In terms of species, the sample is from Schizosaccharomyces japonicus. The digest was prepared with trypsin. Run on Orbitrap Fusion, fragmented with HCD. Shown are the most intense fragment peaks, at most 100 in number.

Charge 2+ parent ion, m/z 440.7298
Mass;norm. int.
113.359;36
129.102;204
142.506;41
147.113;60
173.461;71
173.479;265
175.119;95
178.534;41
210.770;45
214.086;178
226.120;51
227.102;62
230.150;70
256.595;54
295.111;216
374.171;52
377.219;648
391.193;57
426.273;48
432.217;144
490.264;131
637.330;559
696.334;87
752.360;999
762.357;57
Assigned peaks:
y1 +R: 175.119
y5: 637.330
y6 +D: 752.360
b3 +KDF: 391.193
b4 +V: 490.264
b2-H2O: 226.120
b2-NH3: 227.102
b3-NH3: 374.171
precursor-NH3(2+): 432.217
Peptide: KDFVSER
P(correct): 99%
PTMs: none
Precursor error: +0.0 ppm
Bonds covered: 5 of 6
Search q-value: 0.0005
From protein: Threonine synthase (SJAG_00432, B6JVL7)
Residues: 392-398
Taxon: Schizosaccharomyces japonicus
Residues whose order the peaks leave open: S5-E6